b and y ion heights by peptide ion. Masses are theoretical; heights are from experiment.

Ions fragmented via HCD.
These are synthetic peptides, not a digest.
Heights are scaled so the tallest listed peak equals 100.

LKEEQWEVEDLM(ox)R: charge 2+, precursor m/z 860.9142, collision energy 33
  175.119 = 32 y1
  242.186 = 74 b2
  322.154 = 7 y2
  371.229 = 100 b3
  435.238 = 42 y3
  500.271 = 17 b4
  550.265 = 21 y4
  628.330 = 15 b5
  679.308 = 31 y5
  778.376 = 37 y6
  804.372 = 23 y12++
  814.409 = 12 b6
  907.419 = 46 y7
  943.452 = 11 b7
  1042.520 = 7 b8
  1093.498 = 46 y8
  1171.563 = 4 b9
  1221.557 = 19 y9
  1286.590 = 54 b10
  1350.599 = 18 y10
  1479.642 = 27 y11

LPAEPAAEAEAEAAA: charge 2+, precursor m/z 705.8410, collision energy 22
  161.092 = 67 y2
  232.129 = 36 y3
  411.224 = 20 b4
  432.209 = 15 y5
  779.393 = 40 b8
  850.430 = 24 b9
  979.473 = 100 b10
  1050.510 = 52 b11
  1179.553 = 63 b12
  1250.590 = 38 b13

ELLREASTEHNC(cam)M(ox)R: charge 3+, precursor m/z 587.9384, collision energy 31
  175.119 = 20 y1
  243.134 = 12 b2
  367.147 = 90 y5++
  431.668 = 6 y6++
  482.185 = 27 y3
  482.192 = 27 y7++
  525.708 = 5 y8++
  583.794 = 65 b10++
  596.228 = 91 y4
  625.748 = 13 y10++
  640.815 = 20 b11++
  712.399 = 13 b6
  733.287 = 43 y5
  760.341 = 16 y12++
  799.431 = 20 b7
  862.329 = 6 y6
  900.479 = 26 b8
  1029.521 = 100 b9

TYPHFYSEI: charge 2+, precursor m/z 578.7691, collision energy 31
  132.102 = 100 y1
  265.118 = 37 b2
  499.230 = 14 b4
  646.298 = 21 b5
  658.308 = 7 y5
  795.367 = 14 y6
  809.362 = 17 b6
  892.420 = 98 y7
  896.394 = 17 b7
  1025.436 = 33 b8

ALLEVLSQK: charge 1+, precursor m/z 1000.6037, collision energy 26
  147.113 = 3 y1
  185.128 = 4 b2
  275.171 = 9 y2
  298.213 = 12 b3
  362.203 = 76 y3
  427.255 = 45 b4
  475.287 = 73 y4
  526.324 = 100 b5
  574.356 = 46 y5
  639.408 = 52 b6
  703.398 = 21 y6
  726.440 = 29 b7
  816.483 = 19 y7
  854.498 = 16 b8
  929.567 = 2 y8

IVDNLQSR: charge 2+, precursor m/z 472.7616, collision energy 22
  175.119 = 1 y1
  213.160 = 35 b2
  262.151 = 5 y2
  309.172 = 1 y5++
  328.187 = 5 b3
  366.685 = 1 y6++
  390.210 = 10 y3
  416.220 = 4 y7++
  442.230 = 3 b4
  503.294 = 4 y4
  555.314 = 2 b5
  617.337 = 9 y5
  683.372 = 1 b6
  732.363 = 100 y6
  770.404 = 1 b7
  831.432 = 16 y7